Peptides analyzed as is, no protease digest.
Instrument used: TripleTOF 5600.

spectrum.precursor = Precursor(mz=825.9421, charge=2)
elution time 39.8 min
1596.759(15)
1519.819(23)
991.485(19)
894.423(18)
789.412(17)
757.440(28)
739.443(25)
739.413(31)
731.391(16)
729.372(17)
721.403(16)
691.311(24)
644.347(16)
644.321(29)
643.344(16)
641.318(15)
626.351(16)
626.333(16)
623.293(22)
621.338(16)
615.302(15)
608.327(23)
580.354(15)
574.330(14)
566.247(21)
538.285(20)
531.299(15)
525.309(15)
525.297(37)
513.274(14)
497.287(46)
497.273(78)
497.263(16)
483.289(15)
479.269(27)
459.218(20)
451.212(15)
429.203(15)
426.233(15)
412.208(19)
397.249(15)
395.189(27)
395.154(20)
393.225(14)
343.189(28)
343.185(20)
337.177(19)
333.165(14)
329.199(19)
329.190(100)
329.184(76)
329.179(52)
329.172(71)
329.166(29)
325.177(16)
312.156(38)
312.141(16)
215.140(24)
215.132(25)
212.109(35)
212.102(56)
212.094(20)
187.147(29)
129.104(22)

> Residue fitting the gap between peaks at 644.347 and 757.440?
Taking the difference yields 113.093, in agreement with leucine or isoleucine (L/I), residue mass 113.084.

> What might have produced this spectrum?
TLQTVTIYSFPAPNV
Probability: 99%
Competing matches: n/a

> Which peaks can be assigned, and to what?
187.147: a2, 215.140: b2, 312.156: y3-NH3, 325.177: b3-H2O, 329.179: int QTV, 329.184: y3, 343.189: b3, 426.233: b4-H2O, 497.273: y5, 525.309: b5-H2O, 626.351: b6-H2O, 644.347: b6, 731.391: y7, 739.443: b7-H2O, 757.440: b7, 894.423: y8